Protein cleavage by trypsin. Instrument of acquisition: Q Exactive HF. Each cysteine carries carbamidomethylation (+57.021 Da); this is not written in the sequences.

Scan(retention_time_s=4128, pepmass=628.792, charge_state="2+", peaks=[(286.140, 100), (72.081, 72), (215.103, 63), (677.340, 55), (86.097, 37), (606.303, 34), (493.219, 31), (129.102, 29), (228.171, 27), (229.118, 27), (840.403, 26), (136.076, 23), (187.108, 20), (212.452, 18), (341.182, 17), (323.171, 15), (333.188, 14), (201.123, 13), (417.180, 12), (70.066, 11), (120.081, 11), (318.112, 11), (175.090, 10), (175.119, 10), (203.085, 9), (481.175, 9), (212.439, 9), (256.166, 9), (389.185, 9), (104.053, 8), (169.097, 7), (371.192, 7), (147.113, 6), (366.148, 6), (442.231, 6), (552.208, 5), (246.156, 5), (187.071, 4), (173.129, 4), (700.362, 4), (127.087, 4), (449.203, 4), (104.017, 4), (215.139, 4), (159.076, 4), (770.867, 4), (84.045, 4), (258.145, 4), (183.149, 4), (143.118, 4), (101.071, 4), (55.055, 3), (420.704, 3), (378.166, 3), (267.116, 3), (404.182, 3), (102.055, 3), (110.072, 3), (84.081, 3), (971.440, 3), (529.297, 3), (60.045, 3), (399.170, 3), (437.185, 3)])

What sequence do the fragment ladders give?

The precursor ion at m/z 628.792 carries charge 2+, so its neutral mass is 1255.569 Da.

y ions: C-terminus first, starting mass water plus a proton (19.018):
y1 175.119: +156.101 = R
y2 246.156: +71.037 = A
y3 333.188: +87.032 = S
y4 493.219: +160.031 = C(+57.02)
y5 606.303: +113.084 = L/I
y6 677.340: +71.037 = A
y7 840.403: +163.063 = Y
y8 971.440: +131.037 = M
Taking the last y ion from MH+ leaves 285.14 = possibly E + R, or V + W (order not shown)

In the b series, reading runs from the N-terminus and begins at a proton (1.007):
b2 215.103: +214.096 = possibly D + V (order not shown)
b3 286.140: +71.037 = A
b4 417.180: +131.040 = M

So far the sequence reads [214.096 Da]AMYALCSAR, with masses in place of the unread parts. Leu and Ile weigh the same, so both are written L.

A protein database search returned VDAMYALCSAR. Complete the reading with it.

VD accounts for the 214.096 gap (calc. 214.095).
Whole peptide: calculated 1255.569 Da, measured 1255.569.

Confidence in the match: 99%
Marked peaks: 175.119 [y1], 246.156 [y2], 333.188 [y3], 493.219 [y4], 606.303 [y5], 677.340 [y6], 840.403 [y7], 420.704 [y7^2+], 971.440 [y8], 215.103 [b2], 286.140 [b3], 417.180 [b4], 399.170 [b4-18], 187.108 [a2], 258.145 [a3], 389.185 [a4], 159.076 [internal SA], 175.090 [internal AM-28], 187.071 [internal DA], 203.085 [internal AM], 318.112 [internal DAM], 366.148 [internal AMY], 437.185 [internal AMYA], 481.175 [internal DAMY], 60.045 [immonium S], 72.081 [immonium V], 86.097 [immonium L/I], 104.053 [immonium M], 136.076 [immonium Y]